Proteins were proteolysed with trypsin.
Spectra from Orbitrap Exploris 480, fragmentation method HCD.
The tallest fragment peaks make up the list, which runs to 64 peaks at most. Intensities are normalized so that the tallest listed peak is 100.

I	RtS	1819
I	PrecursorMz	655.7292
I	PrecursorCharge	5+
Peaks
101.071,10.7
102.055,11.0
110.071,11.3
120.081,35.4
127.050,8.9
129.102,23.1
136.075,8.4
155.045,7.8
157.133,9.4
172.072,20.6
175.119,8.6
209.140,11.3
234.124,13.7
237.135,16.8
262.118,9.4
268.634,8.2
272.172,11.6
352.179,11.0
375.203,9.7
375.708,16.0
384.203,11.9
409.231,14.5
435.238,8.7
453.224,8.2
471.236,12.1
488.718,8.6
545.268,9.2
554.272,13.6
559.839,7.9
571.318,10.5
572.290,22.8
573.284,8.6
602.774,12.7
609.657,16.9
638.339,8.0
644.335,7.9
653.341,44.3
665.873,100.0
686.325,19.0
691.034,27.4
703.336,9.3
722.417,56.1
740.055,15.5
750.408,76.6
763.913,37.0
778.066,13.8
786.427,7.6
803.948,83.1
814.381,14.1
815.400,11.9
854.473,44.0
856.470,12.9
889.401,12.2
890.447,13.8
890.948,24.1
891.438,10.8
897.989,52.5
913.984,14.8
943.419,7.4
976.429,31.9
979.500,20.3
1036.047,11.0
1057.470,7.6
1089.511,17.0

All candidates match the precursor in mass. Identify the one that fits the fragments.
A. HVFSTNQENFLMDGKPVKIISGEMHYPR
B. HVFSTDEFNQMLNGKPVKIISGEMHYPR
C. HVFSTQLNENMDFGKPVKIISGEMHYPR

Candidate A: HVFSTNQENFLMDGKPVKIISGEMHYPR. A count of matched b and y ions gives 29 for A, 16 for B and 16 for C.

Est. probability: 0.99
Assignments: y1 (175.12), y2 (272.17), y3 (435.24), y5 (703.34), y7 (889.40), y8 (976.43), y8++ (488.72), y9 (1089.51), y9++ (545.27), y13++ (763.91), y15++ (856.47), y15+++ (571.32), y16++ (913.98), y16+++ (609.66), y17++ (979.50), y17+++ (653.34), y18++ (1036.05), y18+++ (691.03), y19+++ (740.06), y20+++ (778.07), b2 (237.14), b3 (384.20), b4 (471.24), b5 (572.29), b6 (686.33), b7 (814.38), b8 (943.42), b9 (1057.47), b10++ (602.77), b4-H2O (453.22), b5-H2O (554.27), a2 (209.14), int(NF-CO) (234.12), int(NF) (262.12), int(NFL) (375.20), immonium Q (101.07), immonium E (102.06), immonium H (110.07), immonium F (120.08), immonium Y (136.08)